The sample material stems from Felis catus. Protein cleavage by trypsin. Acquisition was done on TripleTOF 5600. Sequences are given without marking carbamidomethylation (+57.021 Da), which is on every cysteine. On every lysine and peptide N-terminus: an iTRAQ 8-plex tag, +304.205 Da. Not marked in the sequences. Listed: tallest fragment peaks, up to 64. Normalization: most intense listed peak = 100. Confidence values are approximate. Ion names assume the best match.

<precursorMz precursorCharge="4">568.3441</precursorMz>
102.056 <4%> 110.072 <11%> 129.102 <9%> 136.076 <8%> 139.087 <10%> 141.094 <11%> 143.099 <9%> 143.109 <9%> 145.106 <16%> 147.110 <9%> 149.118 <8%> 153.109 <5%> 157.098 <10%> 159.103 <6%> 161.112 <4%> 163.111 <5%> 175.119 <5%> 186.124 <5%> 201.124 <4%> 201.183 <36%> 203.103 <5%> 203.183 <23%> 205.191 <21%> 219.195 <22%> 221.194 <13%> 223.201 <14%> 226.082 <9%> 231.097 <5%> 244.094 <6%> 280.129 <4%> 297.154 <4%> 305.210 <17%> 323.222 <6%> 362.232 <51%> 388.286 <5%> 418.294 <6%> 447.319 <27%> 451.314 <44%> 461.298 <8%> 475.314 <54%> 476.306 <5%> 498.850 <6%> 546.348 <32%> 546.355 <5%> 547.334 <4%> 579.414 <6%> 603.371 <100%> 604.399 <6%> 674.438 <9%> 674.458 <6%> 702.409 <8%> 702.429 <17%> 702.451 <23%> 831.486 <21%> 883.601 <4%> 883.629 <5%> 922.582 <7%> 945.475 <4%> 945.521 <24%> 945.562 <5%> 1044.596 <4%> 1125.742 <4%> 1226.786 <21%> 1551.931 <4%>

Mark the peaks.
603.371,b4
475.314,b2
362.232,b1
451.314,y1
447.319,a2
945.521,b7
702.451,b5
831.486,b6
1226.786,y5
305.210,tag ion
157.098,internal GV
226.082,internal EN-H2O
129.102,internal GV-CO
244.094,internal EN
498.850,y3 2+
546.355,b3
231.097,internal TE
203.103,internal TE-CO
883.629,y2
1551.931,y8-NH3
1125.742,y4
1044.596,b8
201.124,internal VT

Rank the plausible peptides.
GLAGVENVTELKK (prob. 90%)

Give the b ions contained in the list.
b1, b2, b3, b4, b5, b6, b7 and b8.

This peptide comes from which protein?
Glycogen phosphorylase, muscle form (PYGM, P00489, Oryctolagus cuniculus), residues 18 to 30 (other genes whose proteins hold it: 1).